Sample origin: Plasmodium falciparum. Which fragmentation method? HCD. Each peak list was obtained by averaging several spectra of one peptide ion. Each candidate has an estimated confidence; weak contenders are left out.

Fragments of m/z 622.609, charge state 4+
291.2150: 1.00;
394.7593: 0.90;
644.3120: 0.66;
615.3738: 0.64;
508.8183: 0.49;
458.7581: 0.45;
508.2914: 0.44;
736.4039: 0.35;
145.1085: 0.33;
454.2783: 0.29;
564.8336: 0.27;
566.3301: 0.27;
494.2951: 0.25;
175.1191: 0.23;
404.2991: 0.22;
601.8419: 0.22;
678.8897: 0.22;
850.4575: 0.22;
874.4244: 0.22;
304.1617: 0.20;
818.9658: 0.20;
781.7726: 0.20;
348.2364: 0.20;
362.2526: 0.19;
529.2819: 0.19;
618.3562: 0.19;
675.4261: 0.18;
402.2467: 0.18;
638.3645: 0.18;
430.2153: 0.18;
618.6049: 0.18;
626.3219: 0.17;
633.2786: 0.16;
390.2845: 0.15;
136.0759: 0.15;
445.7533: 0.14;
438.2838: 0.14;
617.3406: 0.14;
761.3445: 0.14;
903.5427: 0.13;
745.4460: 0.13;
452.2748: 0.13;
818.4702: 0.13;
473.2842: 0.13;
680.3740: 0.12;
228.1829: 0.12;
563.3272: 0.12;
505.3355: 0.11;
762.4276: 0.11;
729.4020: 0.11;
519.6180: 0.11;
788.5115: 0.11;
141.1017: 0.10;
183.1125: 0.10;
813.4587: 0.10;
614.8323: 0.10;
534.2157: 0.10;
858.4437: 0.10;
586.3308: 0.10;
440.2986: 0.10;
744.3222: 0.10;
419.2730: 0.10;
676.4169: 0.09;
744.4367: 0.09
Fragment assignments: 394.7593 = y5^2; 644.3120 = b5; 615.3738 = y13^3; 508.8183 = y7^2; 458.7581 = b6^2; 508.2914 = b7^2; 736.4039 = b11^2; 145.1085 = cleaved tag; 564.8336 = b8^2; 566.3301 = y8^2; 175.1191 = y1; 678.8897 = b10^2; 850.4575 = b13^2; 529.2819 = b4; 618.3562 = precursor-NH3^4; 675.4261 = y4; 402.2467 = internal-EK(+144.10); 430.2153 = b3; 618.6049 = precursor-NH3^4 13C; 903.5427 = y6; 452.2748 = y6^2; 788.5115 = y5; 614.8323 = y9-H2O^2
Best match: (+144.10)-GNNVDK(+144.10)VLLDDIDIEK(+144.10)VR - 99%
Modified residues: an iTRAQ 4-plex tag on the N-terminus, an iTRAQ 4-plex tag on K6 and an iTRAQ 4-plex tag on K16; Elemental formula: C100[13C]9H187N28[15N]3O34; Calculated monoisotopic mass: 2486.4070 Da; Matched intensity: 51%; Bonds covered: 12 of 17; Stretches of unproven order: G1-N3, L9-D10, E15-V17